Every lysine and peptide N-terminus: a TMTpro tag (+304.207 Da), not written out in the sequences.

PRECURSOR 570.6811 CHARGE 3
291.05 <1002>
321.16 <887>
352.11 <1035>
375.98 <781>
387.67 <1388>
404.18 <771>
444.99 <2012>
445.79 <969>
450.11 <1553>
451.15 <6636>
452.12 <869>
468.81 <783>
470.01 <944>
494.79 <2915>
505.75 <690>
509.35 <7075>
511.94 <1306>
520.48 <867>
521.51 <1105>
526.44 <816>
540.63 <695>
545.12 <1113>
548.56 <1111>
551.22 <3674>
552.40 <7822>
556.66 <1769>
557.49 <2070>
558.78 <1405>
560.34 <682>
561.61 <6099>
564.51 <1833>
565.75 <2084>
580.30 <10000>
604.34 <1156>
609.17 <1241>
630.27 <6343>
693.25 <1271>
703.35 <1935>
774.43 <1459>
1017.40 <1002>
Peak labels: 451.15 y(1) +K; 580.30 y(2) +E; 693.25 y(3) +L; 468.81 y(5)^2+ +DQ; 404.18 b(1) +V; 604.34 b(3) +SI; 703.35 b(4) +V; 774.43 b(5) +A; 387.67 b(5)^2+; 1017.40 b(7) +DQ; 509.35 b(7)^2+; 565.75 b(8)^2+ +L; 630.27 b(9)^2+ +E; 452.12 y(1) isotope
Top hit: VSIVADQLEK [0.99]
Matched intensity: 48%; Bond coverage: 7 of 9; From protein: UDP-N-acetylglucosamine--peptide N-acetylglucosaminyltransferase 110 kDa subunit (OGT, O15294); Termini: one end was not made by the enzyme

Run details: Sample from Homo sapiens. Sample details: strain: THP-1; material: cells, anti-FLAG immunoprecipitate; treatment: anti-FLAG pull-down; mixed bait: parental, FLAG-KANSL2, FLAG-KANSL3, FLAG-KAT8. Peptides were generated by digestion with trypsin. Acquisition: CID on Orbitrap Fusion Lumos. Fragment masses are of low resolution, good to about 0.5 m/z.